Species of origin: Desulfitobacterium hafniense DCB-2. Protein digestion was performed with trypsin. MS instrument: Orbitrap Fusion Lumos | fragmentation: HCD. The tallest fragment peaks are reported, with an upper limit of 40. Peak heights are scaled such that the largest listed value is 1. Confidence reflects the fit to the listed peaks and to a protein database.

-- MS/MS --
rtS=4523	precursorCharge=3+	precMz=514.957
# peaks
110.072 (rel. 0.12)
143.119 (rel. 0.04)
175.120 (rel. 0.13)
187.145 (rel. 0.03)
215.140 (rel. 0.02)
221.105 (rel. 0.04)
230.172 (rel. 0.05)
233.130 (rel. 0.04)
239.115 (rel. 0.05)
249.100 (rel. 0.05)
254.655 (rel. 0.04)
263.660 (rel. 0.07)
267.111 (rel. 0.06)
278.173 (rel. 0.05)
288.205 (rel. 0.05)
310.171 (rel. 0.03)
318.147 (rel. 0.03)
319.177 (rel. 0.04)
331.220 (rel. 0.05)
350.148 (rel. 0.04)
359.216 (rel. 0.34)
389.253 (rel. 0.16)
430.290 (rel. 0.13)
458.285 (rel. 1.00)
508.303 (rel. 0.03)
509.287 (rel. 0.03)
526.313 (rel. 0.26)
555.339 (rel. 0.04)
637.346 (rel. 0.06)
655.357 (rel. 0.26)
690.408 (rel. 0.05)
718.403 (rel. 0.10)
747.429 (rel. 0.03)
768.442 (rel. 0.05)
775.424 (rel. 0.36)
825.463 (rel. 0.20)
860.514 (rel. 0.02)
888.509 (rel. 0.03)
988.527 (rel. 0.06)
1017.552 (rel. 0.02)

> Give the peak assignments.
175.12 is y1, 288.21 is y2, 389.25 is y3, 526.31 is y4, 263.66 is y4(2+), 655.36 is y5, 768.44 is y6, 825.46 is y7, 988.53 is y8, 359.22 is b1, 458.29 is b2, 555.34 is b3, 718.40 is b4, 775.42 is b5, 888.51 is b6, 1017.55 is b7, 508.30 is y4-18, 254.66 is y4-18(2+), 637.35 is y5-18, 319.18 is y5-18(2+), 331.22 is a1, 430.29 is a2, 690.41 is a4, 747.43 is a5, 860.51 is a6, 509.29 is precursor-17(3+), 187.15 is internal-TL-28, 215.14 is internal-TL, 221.11 is internal-HT-18, 239.12 is internal-HT, 249.10 is internal-EH-18, 267.11 is internal-EH, 318.15 is internal-PYG, 110.07 is immonium H, 230.17 is tag ion

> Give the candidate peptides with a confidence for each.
{"(tmt)-EVPYGIEHTLR": "99%"}

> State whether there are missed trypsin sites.
Count: 0.

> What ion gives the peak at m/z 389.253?
mz=389.253; ion=y3; description=the last 3 residues (TLR), charge 1+